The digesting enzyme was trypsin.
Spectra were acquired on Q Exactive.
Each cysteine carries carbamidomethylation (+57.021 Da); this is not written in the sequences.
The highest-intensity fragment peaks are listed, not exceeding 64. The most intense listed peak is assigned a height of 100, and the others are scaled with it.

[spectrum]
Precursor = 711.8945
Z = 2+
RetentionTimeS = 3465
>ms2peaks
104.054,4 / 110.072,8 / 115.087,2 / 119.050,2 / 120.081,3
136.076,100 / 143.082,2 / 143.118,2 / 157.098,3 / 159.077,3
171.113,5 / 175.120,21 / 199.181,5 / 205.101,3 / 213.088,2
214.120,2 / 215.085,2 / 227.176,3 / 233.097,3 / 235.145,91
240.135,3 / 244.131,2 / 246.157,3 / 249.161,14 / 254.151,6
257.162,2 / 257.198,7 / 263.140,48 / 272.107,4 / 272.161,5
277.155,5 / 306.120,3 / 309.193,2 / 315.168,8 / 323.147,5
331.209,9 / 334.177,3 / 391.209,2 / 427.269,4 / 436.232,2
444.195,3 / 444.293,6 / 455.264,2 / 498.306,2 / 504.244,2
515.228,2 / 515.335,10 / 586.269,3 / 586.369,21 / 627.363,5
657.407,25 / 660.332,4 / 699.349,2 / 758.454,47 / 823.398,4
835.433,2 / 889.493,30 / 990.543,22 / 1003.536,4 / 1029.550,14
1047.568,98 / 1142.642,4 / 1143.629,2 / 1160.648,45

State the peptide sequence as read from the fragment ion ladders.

At charge 2+, a precursor m/z of 711.8945 gives a neutral mass of 1421.774 Da.

y fragments, read from the C-terminus, starting with one water and one proton (19.018):
y1 175.120: +156.102 = R
y(n) 331.209: +156.089 = a gap, perhaps R, or G + V
y(n) 444.293: +113.084 = L/I
y(n) 515.335: +71.042 = A
y(n) 586.369: +71.034 = A
y(n) 657.407: +71.038 = A
y(n) 758.454: +101.047 = T
y(n) 889.493: +131.039 = M
y(n) 990.543: +101.050 = T
y(n) 1047.568: +57.025 = G
y(n) 1160.648: +113.080 = L/I
Last y ion to whole peptide (MH+): 262.13 = a gap, perhaps V + Y

Result: [gap 262.13]LGTMTAAAL[gap 156.089]R, incomplete where a mass is shown. L stands for leucine or isoleucine, which have the same mass.

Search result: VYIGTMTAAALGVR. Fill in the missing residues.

262.13 Da is VY, whose residues add up to 262.132.
156.089 Da is GV, whose residues add up to 156.090.
Total: 1421.770 Da calculated, 1421.774 Da from the precursor.

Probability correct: 0.99
Fragment ions: 104.054: M immonium; 115.087: int AA-CO; 136.076: Y immonium; 143.082: int AA; 143.118: int IG-CO; 157.098: int GV; 159.077: int GT; 171.113: int IG; 175.120: y1; 205.101: int TM-CO; 214.120: int AAA; 215.085: int TM-H2O; 233.097: int TM; 235.145: a2; 244.131: int TAA; 249.161: int YI-CO; 254.151: int IGT-H2O; 257.162: y2-NH3; 263.140: b2; 272.161: int IGT; 277.155: int YI; 315.168: int TAAA; 331.209: y3; 334.177: int YIG; 427.269: y4-NH3; 444.293: y4; 498.306: y5-NH3; 515.335: y5; 586.369: y6; 657.407: y7; 758.454: y8; 889.493: y9; 990.543: y10; 1029.550: y11-H2O; 1047.568: y11; 1142.642: y12-H2O; 1143.629: y12-NH3; 1160.648: y12